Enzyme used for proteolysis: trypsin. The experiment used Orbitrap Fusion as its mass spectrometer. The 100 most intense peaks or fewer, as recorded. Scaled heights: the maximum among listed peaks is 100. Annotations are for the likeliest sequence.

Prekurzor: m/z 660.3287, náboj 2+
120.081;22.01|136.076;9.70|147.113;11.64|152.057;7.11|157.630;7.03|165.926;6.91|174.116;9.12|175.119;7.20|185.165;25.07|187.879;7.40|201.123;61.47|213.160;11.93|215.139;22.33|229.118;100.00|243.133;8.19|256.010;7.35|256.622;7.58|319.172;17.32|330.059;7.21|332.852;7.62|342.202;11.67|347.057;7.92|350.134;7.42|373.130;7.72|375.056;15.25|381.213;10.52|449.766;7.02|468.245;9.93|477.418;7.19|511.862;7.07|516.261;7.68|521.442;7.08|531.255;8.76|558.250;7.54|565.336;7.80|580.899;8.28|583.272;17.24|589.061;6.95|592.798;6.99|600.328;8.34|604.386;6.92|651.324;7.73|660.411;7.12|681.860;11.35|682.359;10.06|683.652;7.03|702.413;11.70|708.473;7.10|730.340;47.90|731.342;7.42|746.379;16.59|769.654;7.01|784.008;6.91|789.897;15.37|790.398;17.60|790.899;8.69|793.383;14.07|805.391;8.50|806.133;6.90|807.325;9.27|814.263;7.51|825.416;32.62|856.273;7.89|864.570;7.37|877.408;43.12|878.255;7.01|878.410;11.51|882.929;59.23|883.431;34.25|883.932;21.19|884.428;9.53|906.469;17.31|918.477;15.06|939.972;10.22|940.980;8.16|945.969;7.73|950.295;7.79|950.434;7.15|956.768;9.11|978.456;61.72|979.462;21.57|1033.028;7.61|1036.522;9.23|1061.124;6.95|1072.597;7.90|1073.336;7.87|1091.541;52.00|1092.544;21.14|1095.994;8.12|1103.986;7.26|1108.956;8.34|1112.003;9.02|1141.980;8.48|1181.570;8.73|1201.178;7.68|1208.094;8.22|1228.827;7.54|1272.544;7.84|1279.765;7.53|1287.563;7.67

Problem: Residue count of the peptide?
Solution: 11 residues in total.

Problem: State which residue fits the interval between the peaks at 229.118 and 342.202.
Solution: The distance between the peaks is 113.084, which fits the residue mass of leucine or isoleucine (L/I), 113.084.

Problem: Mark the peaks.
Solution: 147.113 is y1 | 381.213 is y3 | 468.245 is y4 | 583.272 is y5 | 730.340 is y6 | 877.408 is y7 | 978.456 is y8 | 1091.541 is y9 | 229.118 is b2 | 342.202 is b3 | 201.123 is a2 | 651.324 is precursor-18^2+ | 350.134 is internal-FDS | 120.081 is immonium F | 136.076 is immonium Y | 731.342 is y6 isotope | 878.410 is y7 isotope | 979.462 is y8 isotope | 1092.544 is y9 isotope

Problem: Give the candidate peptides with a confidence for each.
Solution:
1) VELTFFDSYAK 99%

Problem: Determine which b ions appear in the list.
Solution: b2 and b3.

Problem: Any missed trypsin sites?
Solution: No.

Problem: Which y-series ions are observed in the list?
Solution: y1, y3, y4, y5, y6, y7, y8 and y9.

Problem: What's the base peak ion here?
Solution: m/z 229.118 = b2; the first 2 residues (VE), charge 1+.